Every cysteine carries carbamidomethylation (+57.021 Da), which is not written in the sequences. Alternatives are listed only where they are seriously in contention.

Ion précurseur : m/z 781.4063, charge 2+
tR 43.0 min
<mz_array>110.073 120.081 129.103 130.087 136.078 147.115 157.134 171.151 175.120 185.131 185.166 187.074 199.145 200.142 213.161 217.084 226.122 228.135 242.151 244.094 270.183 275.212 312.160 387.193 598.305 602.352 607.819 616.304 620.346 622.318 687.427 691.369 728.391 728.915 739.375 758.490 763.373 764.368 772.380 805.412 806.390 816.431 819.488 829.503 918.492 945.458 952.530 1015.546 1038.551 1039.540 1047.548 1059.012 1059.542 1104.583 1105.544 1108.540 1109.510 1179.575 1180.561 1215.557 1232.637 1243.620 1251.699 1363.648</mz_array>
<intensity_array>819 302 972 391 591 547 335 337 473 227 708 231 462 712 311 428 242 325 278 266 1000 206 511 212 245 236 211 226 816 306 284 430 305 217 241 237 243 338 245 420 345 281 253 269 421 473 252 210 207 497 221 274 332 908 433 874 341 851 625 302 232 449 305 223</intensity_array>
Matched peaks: 147.12 y1 | 620.35 y5 | 691.37 y6 | 805.41 y7 | 918.49 y8 | 1047.55 y9 | 1104.58 y10 | 1232.64 y11 | 217.08 b2 | 129.10 y1-H2O | 130.09 y1-NH3 | 607.82 y11-H2O(2+) | 312.16 b3-H2O | 739.38 b7-H2O | 772.38 precursor-H2O(2+) | 120.08 imm(F)
Call: DTIQGELNAPTQFK
Confidence: 99%
Modifications: none; Molecular formula: C68H108N18O24; Calculated mass: 1560.7784 Da; Precursor error: +12.6 ppm; Matched intensity: 29%; Species: Homo sapiens; Neutral mass: 1560.798 Da; Cleavage: one end was not made by the enzyme

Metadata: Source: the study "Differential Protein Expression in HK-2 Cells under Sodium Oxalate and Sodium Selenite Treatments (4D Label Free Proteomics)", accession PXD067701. The sample analysed here came from Homo sapiens. Conditions of this sample: strain: HK-2; material: cells; treatment: sodium oxalate. For digestion, trypsin was used. These are HCD spectra acquired on Q Exactive.